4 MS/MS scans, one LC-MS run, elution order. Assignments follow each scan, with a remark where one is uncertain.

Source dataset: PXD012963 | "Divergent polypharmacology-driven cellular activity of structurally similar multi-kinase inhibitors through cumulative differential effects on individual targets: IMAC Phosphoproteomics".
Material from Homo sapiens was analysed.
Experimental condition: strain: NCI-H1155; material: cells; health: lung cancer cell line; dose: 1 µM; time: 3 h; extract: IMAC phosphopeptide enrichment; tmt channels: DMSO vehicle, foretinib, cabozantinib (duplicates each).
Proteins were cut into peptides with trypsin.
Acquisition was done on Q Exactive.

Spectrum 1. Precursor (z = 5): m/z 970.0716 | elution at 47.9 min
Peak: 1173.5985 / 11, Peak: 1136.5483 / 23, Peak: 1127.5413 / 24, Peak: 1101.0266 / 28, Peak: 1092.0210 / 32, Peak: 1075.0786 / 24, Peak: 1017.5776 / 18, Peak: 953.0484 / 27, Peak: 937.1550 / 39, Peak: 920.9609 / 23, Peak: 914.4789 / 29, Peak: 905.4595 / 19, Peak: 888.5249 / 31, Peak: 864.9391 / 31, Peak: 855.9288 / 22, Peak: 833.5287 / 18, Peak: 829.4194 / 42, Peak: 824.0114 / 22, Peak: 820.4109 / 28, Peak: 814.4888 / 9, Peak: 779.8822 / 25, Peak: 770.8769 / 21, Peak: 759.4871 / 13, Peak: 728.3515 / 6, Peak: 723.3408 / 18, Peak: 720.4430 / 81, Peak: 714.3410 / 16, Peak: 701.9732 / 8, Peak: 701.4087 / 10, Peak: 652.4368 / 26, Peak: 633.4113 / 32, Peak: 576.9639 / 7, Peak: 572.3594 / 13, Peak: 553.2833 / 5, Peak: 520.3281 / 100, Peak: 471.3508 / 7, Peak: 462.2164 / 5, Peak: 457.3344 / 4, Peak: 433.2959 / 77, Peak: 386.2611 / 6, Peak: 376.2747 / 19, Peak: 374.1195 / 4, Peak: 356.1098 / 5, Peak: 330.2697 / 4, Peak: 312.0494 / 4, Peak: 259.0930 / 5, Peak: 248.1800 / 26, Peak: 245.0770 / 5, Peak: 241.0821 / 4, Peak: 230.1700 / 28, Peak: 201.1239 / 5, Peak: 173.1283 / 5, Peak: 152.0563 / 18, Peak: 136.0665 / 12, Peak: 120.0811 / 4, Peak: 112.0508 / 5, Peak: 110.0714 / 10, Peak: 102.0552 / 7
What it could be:
1. [TMT6plex]-C[Carbamidomethyl]GS[Phospho]GPVHISGQHLVAVEEDAESEDEEEEDVK[TMT6plex]LLSISGK[TMT6plex] (prob. 40%)
2. [TMT6plex]-C[Carbamidomethyl]GSGPVHISGQHLVAVEEDAES[Phospho]EDEEEEDVK[TMT6plex]LLSISGK[TMT6plex] (prob. 25%)
3. [TMT6plex]-C[Carbamidomethyl]GSGPVHIS[Phospho]GQHLVAVEEDAESEDEEEEDVK[TMT6plex]LLSISGK[TMT6plex] (prob. 25%)
The fragments leave the site open.
Assigned peaks for the first candidate:
Peak: 1173.5985 / 11 = unknown, Peak: 1136.5483 / 23 = unknown, Peak: 1127.5413 / 24 = unknown, Peak: 1101.0266 / 28 = unknown, Peak: 1092.0210 / 32 = unknown, Peak: 1075.0786 / 24 = y15 2+, Peak: 1017.5776 / 18 = y14 2+, Peak: 953.0484 / 27 = y13 2+, Peak: 937.1550 / 39 = unknown, Peak: 920.9609 / 23 = unknown, Peak: 914.4789 / 29 = unknown, Peak: 905.4595 / 19 = unknown, Peak: 888.5249 / 31 = y12 2+, Peak: 864.9391 / 31 = unknown, Peak: 855.9288 / 22 = unknown, Peak: 833.5287 / 18 = y6, Peak: 829.4194 / 42 = unknown, Peak: 824.0114 / 22 = y11 2+, Peak: 820.4109 / 28 = unknown, Peak: 814.4888 / 9 = unknown, Peak: 779.8822 / 25 = unknown, Peak: 770.8769 / 21 = unknown, Peak: 759.4871 / 13 = y10 2+, Peak: 728.3515 / 6 = unknown, Peak: 723.3408 / 18 = unknown, Peak: 720.4430 / 81 = y5, Peak: 714.3410 / 16 = unknown, Peak: 701.9732 / 8 = y9 2+, Peak: 701.4087 / 10 = unknown, Peak: 652.4368 / 26 = y8 2+, Peak: 633.4113 / 32 = y4, Peak: 576.9639 / 7 = unknown, Peak: 572.3594 / 13 = internal DVK[TMT6plex], Peak: 553.2833 / 5 = unknown, Peak: 520.3281 / 100 = y3, Peak: 471.3508 / 7 = internal K[TMT6plex]L, Peak: 462.2164 / 5 = unknown, Peak: 457.3344 / 4 = internal VK[TMT6plex], Peak: 433.2959 / 77 = y2, Peak: 386.2611 / 6 = unknown, Peak: 376.2747 / 19 = y1, Peak: 374.1195 / 4 = internal EED, Peak: 356.1098 / 5 = internal EED-H2O, Peak: 330.2697 / 4 = unknown, Peak: 312.0494 / 4 = unknown, Peak: 259.0930 / 5 = internal EE, Peak: 248.1800 / 26 = unknown, Peak: 245.0770 / 5 = internal ED, Peak: 241.0821 / 4 = internal EE-H2O, Peak: 230.1700 / 28 = whole tag, Peak: 201.1239 / 5 = internal IS, Peak: 173.1283 / 5 = internal IS-CO, Peak: 152.0563 / 18 = unknown, Peak: 136.0665 / 12 = unknown, Peak: 120.0811 / 4 = unknown, Peak: 112.0508 / 5 = unknown, Peak: 110.0714 / 10 = immonium H, Peak: 102.0552 / 7 = immonium E

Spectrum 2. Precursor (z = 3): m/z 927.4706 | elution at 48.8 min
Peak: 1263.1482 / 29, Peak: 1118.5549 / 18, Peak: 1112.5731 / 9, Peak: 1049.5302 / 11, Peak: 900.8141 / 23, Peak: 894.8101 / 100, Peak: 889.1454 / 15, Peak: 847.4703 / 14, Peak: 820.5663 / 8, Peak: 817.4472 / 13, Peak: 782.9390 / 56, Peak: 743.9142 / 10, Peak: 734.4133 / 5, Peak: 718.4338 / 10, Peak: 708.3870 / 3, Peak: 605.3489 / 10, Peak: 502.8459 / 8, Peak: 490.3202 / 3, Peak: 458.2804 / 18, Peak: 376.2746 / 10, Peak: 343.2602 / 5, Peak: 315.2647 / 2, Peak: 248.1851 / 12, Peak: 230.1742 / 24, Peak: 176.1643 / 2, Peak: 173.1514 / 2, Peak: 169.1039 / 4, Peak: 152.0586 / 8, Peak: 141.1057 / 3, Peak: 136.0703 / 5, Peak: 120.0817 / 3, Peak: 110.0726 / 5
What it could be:
1. [TMT6plex]-LDFIESDS[Phospho]PC[Carbamidomethyl]SSEALSK[TMT6plex]K[TMT6plex] (prob. 99%)
Formula: C109[13C]12H198N24[15N]3O42PS | Monoisotopic mass: 2779.3960 Da | Matched intensity: 64% | Bonds covered: 10 of 17
Assigned peaks:
Peak: 1263.1482 / 29 = unknown, Peak: 1118.5549 / 18 = b8-H3PO4, Peak: 1112.5731 / 9 = unknown, Peak: 1049.5302 / 11 = b7, Peak: 900.8141 / 23 = unknown, Peak: 894.8101 / 100 = parent-H3PO4 3+, Peak: 889.1454 / 15 = unknown, Peak: 847.4703 / 14 = b5, Peak: 820.5663 / 8 = y3, Peak: 817.4472 / 13 = y11-H3PO4 2+, Peak: 782.9390 / 56 = y10 2+, Peak: 743.9142 / 10 = unknown, Peak: 734.4133 / 5 = y9 2+, Peak: 718.4338 / 10 = b4, Peak: 708.3870 / 3 = unknown, Peak: 605.3489 / 10 = b3, Peak: 502.8459 / 8 = y5 2+, Peak: 490.3202 / 3 = unknown, Peak: 458.2804 / 18 = b2, Peak: 376.2746 / 10 = y1, Peak: 343.2602 / 5 = unknown, Peak: 315.2647 / 2 = unknown, Peak: 248.1851 / 12 = unknown, Peak: 230.1742 / 24 = unknown, Peak: 176.1643 / 2 = unknown, Peak: 173.1514 / 2 = unknown, Peak: 169.1039 / 4 = unknown, Peak: 152.0586 / 8 = unknown, Peak: 141.1057 / 3 = unknown, Peak: 136.0703 / 5 = unknown, Peak: 120.0817 / 3 = immonium F, Peak: 110.0726 / 5 = unknown

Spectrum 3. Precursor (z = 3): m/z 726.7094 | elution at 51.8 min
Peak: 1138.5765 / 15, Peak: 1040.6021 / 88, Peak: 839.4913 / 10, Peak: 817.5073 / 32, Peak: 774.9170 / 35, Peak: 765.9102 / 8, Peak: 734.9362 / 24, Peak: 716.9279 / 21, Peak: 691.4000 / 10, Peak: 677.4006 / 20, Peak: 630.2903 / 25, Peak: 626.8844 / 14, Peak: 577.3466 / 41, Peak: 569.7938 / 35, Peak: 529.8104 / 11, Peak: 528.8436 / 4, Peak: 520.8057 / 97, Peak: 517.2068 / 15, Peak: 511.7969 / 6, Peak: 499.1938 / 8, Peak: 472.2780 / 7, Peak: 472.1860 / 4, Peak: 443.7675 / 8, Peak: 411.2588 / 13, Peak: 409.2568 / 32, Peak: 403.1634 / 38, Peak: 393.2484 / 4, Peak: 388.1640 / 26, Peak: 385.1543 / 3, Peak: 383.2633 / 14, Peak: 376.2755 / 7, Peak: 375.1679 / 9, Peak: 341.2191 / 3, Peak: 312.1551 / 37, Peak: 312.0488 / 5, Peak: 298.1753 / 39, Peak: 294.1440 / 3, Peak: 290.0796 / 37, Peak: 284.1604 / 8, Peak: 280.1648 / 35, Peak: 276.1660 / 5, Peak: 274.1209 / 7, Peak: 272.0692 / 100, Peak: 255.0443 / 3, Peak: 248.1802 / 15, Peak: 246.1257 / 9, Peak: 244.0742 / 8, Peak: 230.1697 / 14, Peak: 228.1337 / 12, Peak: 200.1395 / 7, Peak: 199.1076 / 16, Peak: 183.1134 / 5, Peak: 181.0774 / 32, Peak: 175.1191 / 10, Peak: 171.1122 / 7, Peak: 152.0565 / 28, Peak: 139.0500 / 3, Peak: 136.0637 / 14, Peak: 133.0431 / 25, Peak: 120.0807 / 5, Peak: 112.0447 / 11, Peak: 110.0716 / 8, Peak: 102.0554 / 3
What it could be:
1. [Acetyl]-SC[Carbamidomethyl]INLPTVLPGS[Phospho]PSK[TMT6plex]TR (prob. 99%)
Formula: C88[13C]4H158N24[15N]O31PS | Monoisotopic mass: 2177.1118 Da | Matched intensity: 76% | Bonds covered: 8 of 16
Assigned peaks:
Peak: 1138.5765 / 15 = y8, Peak: 1040.6021 / 88 = y8-H3PO4, Peak: 839.4913 / 10 = y14-H3PO4 2+, Peak: 817.5073 / 32 = y5, Peak: 774.9170 / 35 = y12 2+, Peak: 765.9102 / 8 = y12-H2O 2+, Peak: 734.9362 / 24 = unknown, Peak: 716.9279 / 21 = unknown, Peak: 691.4000 / 10 = unknown, Peak: 677.4006 / 20 = y11-H3PO4 2+, Peak: 630.2903 / 25 = b5, Peak: 626.8844 / 14 = y10-H3PO4 2+, Peak: 577.3466 / 41 = y9-H3PO4 2+, Peak: 569.7938 / 35 = y8 2+, Peak: 529.8104 / 11 = unknown, Peak: 528.8436 / 4 = unknown, Peak: 520.8057 / 97 = y8-H3PO4 2+, Peak: 517.2068 / 15 = b4, Peak: 511.7969 / 6 = unknown, Peak: 499.1938 / 8 = b4-H2O, Peak: 472.2780 / 7 = y7-H3PO4 2+, Peak: 472.1860 / 4 = unknown, Peak: 443.7675 / 8 = y6-H3PO4 2+, Peak: 411.2588 / 13 = internal LPTV, Peak: 409.2568 / 32 = y5 2+, Peak: 403.1634 / 38 = b3, Peak: 393.2484 / 4 = unknown, Peak: 388.1640 / 26 = internal C[Carbamidomethyl]IN, Peak: 385.1543 / 3 = b3-H2O, Peak: 383.2633 / 14 = unknown, Peak: 376.2755 / 7 = unknown, Peak: 375.1679 / 9 = a3, Peak: 341.2191 / 3 = internal INL, Peak: 312.1551 / 37 = unknown, Peak: 312.0488 / 5 = unknown, Peak: 298.1753 / 39 = internal PTV, Peak: 294.1440 / 3 = unknown, Peak: 290.0796 / 37 = b2, Peak: 284.1604 / 8 = unknown, Peak: 280.1648 / 35 = internal PTV-H2O, Peak: 276.1660 / 5 = y2, Peak: 274.1209 / 7 = internal C[Carbamidomethyl]I, Peak: 272.0692 / 100 = b2-H2O, Peak: 255.0443 / 3 = unknown, Peak: 248.1802 / 15 = unknown, Peak: 246.1257 / 9 = internal C[Carbamidomethyl]I-CO, Peak: 244.0742 / 8 = unknown, Peak: 230.1697 / 14 = whole tag, Peak: 228.1337 / 12 = internal IN, Peak: 200.1395 / 7 = internal IN-CO, Peak: 199.1076 / 16 = internal PT, Peak: 183.1134 / 5 = unknown, Peak: 181.0774 / 32 = unknown, Peak: 175.1191 / 10 = y1, Peak: 171.1122 / 7 = internal PT-CO, Peak: 152.0565 / 28 = unknown, Peak: 139.0500 / 3 = unknown, Peak: 136.0637 / 14 = unknown, Peak: 133.0431 / 25 = immonium C(cam), Peak: 120.0807 / 5 = unknown, Peak: 112.0447 / 11 = unknown, Peak: 110.0716 / 8 = unknown, Peak: 102.0554 / 3 = a1

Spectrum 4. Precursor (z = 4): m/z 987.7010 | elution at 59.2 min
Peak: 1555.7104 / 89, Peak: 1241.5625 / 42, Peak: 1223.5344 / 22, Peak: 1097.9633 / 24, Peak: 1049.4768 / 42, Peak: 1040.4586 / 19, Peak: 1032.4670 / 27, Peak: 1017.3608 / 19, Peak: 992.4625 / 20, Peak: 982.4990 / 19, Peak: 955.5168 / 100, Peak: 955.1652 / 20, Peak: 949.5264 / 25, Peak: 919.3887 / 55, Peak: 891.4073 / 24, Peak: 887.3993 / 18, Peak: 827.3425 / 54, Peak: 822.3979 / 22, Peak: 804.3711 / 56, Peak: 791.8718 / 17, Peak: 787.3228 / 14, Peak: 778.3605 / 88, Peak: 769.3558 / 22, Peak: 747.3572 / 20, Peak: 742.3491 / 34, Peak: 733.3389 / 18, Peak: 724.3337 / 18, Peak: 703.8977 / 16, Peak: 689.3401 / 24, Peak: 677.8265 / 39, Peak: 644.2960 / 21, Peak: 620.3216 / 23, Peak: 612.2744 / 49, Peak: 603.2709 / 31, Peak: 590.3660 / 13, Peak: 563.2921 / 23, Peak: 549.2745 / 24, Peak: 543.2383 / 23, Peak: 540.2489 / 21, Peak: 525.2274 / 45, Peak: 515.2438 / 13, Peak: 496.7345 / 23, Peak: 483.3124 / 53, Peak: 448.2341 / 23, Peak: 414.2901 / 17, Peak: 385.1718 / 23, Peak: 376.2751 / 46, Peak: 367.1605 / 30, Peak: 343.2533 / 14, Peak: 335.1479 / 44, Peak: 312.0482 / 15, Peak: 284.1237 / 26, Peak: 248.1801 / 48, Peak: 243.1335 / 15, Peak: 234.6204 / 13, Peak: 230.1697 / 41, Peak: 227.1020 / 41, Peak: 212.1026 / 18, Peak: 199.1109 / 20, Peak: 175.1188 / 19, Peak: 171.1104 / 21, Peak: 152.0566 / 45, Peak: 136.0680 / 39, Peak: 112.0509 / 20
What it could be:
1. [TMT6plex]-LAS[Phospho]PSGSTSSGLEVVAPEGTSAPGGGPGTLDDS[Phospho]ATIC[Carbamidomethyl]R (prob. 90%)
Formula: C154[13C]4H262N43[15N]O67P2S | Monoisotopic mass: 3946.7747 Da | Matched intensity: 54% | Bonds covered: 12 of 37
Assigned peaks:
Peak: 1555.7104 / 89 = y16-H3PO4, Peak: 1241.5625 / 42 = b11, Peak: 1223.5344 / 22 = b11-H2O, Peak: 1097.9633 / 24 = unknown, Peak: 1049.4768 / 42 = y22-H3PO4 2+, Peak: 1040.4586 / 19 = unknown, Peak: 1032.4670 / 27 = y9-H3PO4, Peak: 1017.3608 / 19 = y8, Peak: 992.4625 / 20 = b8-H2O, Peak: 982.4990 / 19 = unknown, Peak: 955.5168 / 100 = unknown, Peak: 955.1652 / 20 = unknown, Peak: 949.5264 / 25 = unknown, Peak: 919.3887 / 55 = y8-H3PO4, Peak: 891.4073 / 24 = b7-H2O, Peak: 887.3993 / 18 = unknown, Peak: 827.3425 / 54 = y16 2+, Peak: 822.3979 / 22 = b6, Peak: 804.3711 / 56 = b6-H2O, Peak: 791.8718 / 17 = unknown, Peak: 787.3228 / 14 = y6, Peak: 778.3605 / 88 = y16-H3PO4 2+, Peak: 769.3558 / 22 = unknown, Peak: 747.3572 / 20 = b5-H2O, Peak: 742.3491 / 34 = unknown, Peak: 733.3389 / 18 = unknown, Peak: 724.3337 / 18 = unknown, Peak: 703.8977 / 16 = unknown, Peak: 689.3401 / 24 = y6-H3PO4, Peak: 677.8265 / 39 = unknown, Peak: 644.2960 / 21 = y12-H3PO4 2+, Peak: 620.3216 / 23 = y5, Peak: 612.2744 / 49 = unknown, Peak: 603.2709 / 31 = unknown, Peak: 590.3660 / 13 = unknown, Peak: 563.2921 / 23 = unknown, Peak: 549.2745 / 24 = y4, Peak: 543.2383 / 23 = internal PEGTSA, Peak: 540.2489 / 21 = unknown, Peak: 525.2274 / 45 = unknown, Peak: 515.2438 / 13 = unknown, Peak: 496.7345 / 23 = unknown, Peak: 483.3124 / 53 = b3-H3PO4, Peak: 448.2341 / 23 = y3, Peak: 414.2901 / 17 = b2, Peak: 385.1718 / 23 = internal PEGT, Peak: 376.2751 / 46 = unknown, Peak: 367.1605 / 30 = unknown, Peak: 343.2533 / 14 = b1, Peak: 335.1479 / 44 = y2, Peak: 312.0482 / 15 = unknown, Peak: 284.1237 / 26 = internal PEG, Peak: 248.1801 / 48 = unknown, Peak: 243.1335 / 15 = internal LE, Peak: 234.6204 / 13 = unknown, Peak: 230.1697 / 41 = whole tag, Peak: 227.1020 / 41 = internal PE, Peak: 212.1026 / 18 = internal PGG, Peak: 199.1109 / 20 = unknown, Peak: 175.1188 / 19 = y1, Peak: 171.1104 / 21 = unknown, Peak: 152.0566 / 45 = unknown, Peak: 136.0680 / 39 = unknown, Peak: 112.0509 / 20 = unknown